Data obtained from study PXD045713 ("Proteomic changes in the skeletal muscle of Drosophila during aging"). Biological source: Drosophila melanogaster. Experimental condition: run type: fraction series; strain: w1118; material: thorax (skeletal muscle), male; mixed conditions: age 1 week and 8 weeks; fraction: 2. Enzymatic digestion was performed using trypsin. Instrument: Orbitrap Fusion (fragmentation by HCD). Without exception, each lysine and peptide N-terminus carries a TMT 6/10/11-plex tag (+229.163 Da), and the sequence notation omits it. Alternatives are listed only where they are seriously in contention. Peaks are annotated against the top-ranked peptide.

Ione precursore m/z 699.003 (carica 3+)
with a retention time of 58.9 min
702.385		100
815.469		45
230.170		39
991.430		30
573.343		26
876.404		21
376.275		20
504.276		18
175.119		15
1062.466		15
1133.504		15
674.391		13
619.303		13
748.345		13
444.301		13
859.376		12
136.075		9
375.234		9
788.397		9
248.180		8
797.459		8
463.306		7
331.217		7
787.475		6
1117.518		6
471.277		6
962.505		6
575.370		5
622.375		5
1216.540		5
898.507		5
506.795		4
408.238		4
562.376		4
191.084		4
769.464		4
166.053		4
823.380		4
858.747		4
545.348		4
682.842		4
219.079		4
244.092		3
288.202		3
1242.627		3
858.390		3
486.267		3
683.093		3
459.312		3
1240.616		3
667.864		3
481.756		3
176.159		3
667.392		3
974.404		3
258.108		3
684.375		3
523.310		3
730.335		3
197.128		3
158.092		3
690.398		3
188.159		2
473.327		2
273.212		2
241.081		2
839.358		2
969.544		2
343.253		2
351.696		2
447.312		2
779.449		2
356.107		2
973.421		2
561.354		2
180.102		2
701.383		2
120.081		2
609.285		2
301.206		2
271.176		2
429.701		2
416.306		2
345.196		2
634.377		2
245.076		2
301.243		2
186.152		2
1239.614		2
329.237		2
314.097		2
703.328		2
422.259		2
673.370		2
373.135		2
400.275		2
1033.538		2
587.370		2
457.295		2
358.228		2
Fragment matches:
- y_1, 175.119
- y_2, 288.202
- y_3, 375.234
- y_4, 504.276
- y_5, 619.303
- y_6, 748.345
- y_7, 876.404
- y_8, 991.430
- y_9, 1062.466
- y_10, 1133.504
- b_1, 331.217
- b_2, 444.301
- b_3, 573.343
- b_4, 702.385
- b_5, 815.469
- b_6, 962.505
- b_7, 1033.538
- y_1-NH3, 158.092
- y_2-NH3, 271.176
- y_4-H2O, 486.267
- y_6-H2O, 730.335
- y_7-H2O, 858.390
- y_7-NH3, 859.376
- y_7-H2O(2+), 429.701
- y_8-H2O, 973.421
- y_8-NH3, 974.404
- y_11-CH4SO, 1216.540
- b_4-H2O, 684.375
- b_5-H2O, 797.459
- b_6-CH4SO, 898.507
- b_7-CH4SO, 969.544
- a_2, 416.306
- a_3, 545.348
- a_4, 674.391
- a_5, 787.475
- internal M[+15.9949]A-CO, 191.084
- internal M[+15.9949]A, 219.079
- internal DQ, 244.092
- internal ED, 245.076
- internal QE, 258.108
- internal DQE, 373.135
- tag ion, 230.170
Top hit: TIEEIM[+15.9949]AADQEDESLR
Certainty: 0.99
Competing matches: -
Monoisotopic mass: 2093.9990 Da
Matched intensity: 71%
Bond coverage: 15 of 15
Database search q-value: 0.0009
Protein match: Rho GDP-dissociation inhibitor 3 (RhoGDI, Q9VW59)
Protein positions: 29-44
Organism: Drosophila melanogaster
Neutral mass: 2093.987 Da
Stretches of unproven order: none